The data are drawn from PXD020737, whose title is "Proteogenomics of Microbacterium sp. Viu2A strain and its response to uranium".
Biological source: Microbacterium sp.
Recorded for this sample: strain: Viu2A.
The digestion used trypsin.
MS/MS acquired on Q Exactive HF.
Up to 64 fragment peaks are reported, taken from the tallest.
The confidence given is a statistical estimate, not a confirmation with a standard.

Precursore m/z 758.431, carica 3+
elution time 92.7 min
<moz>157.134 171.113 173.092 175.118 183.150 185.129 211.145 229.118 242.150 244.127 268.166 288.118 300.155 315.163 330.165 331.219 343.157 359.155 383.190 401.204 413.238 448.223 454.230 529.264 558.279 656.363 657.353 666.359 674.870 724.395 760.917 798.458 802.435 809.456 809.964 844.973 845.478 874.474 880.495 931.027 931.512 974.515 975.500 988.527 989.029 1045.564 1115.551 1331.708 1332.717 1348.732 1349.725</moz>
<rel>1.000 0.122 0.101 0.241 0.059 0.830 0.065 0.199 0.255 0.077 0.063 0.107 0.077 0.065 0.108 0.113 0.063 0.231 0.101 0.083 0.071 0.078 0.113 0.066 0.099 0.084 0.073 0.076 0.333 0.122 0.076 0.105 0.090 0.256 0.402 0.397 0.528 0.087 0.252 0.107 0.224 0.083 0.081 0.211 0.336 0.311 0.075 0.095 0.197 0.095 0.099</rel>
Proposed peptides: {"ALLDTAAVAVPLGGPELPQERR": 0.90}
Modified residues: none
Elemental formula: C100H169N29O31
Backbone bonds with an ion: 11 of 21
Source protein: 4-aminobutyrate aminotransferase (gabT, A0A4Y4B4Y3)
Peak assignments:
175.118  y1
331.219  y2
798.458  y6
1348.732  y12
674.870  y12²⁺
724.395  y13²⁺
809.456  y15²⁺
844.973  y16²⁺
880.495  y17²⁺
931.027  y18²⁺
988.527  y19²⁺
185.129  b2
413.238  b4
656.363  b7
1331.708  y12-NH3
666.359  y12-NH3²⁺
157.134  a2
171.113  internal-AV
173.092  internal-TA
183.150  internal-PL-CO
211.145  internal-PL
229.118  internal-LD
242.150  internal-AAV
244.127  internal-TAA
268.166  internal-AVP
288.118  internal-DTA
330.165  internal-LDT
359.155  internal-DTAA
401.204  internal-LDTA
809.964  y15²⁺ iso1
845.478  y16²⁺ iso1
989.029  y19²⁺ iso1
1349.725  y12 iso1